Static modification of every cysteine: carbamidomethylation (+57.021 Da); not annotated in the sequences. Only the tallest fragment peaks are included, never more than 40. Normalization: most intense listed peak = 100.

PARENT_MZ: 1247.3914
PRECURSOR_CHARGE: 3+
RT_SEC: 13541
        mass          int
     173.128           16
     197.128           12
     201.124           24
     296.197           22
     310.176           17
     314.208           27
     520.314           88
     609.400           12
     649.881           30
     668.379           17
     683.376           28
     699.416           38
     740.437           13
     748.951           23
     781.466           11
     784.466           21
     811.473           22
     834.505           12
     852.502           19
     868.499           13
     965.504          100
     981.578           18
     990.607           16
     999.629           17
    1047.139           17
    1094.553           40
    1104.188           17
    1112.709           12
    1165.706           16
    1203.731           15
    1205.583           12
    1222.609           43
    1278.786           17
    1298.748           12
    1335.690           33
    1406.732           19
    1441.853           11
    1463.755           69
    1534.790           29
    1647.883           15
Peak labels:
310.18	y(2)
520.31	y(4)
683.38	y(5)
965.50	y(8)
1094.55	y(9)
1222.61	y(10)
1335.69	y(11)
1406.73	y(12)
1463.76	y(13)
1534.79	y(14)
1647.88	y(15)
201.12	b(2)
314.21	b(3)
609.40	b(6)
740.44	b(7)
811.47	b(8)
868.50	b(9)
981.58	b(10)
1165.71	b(12)
1278.79	b(13)
1441.85	b(14)
1205.58	y(10)-NH3
296.20	b(3)-H2O
173.13	a(2)
197.13	internal-PV
First choice: SIIPVVMAGIIAIYGLVVAVLIAGALQEPANYPLYK (very high)
Theoretical neutral mass: 3739.1402 Da
Mass error: +3.3 ppm
Intensity explained: 72%
Protein: V-type proton ATPase proteolipid subunit (VATPc, Q1HQ99)
Protein's organism: Bombyx mori
Observed mass: 3739.152 Da

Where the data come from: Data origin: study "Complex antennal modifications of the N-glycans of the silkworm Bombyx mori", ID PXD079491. The sample under study is from Bombyx mori. The sample: extract: HILIC glycopeptide enrichment, trypsin in-solution digest. Protein cleavage by trypsin. Note that the data were acquired on Q Exactive HF with HCD fragmentation.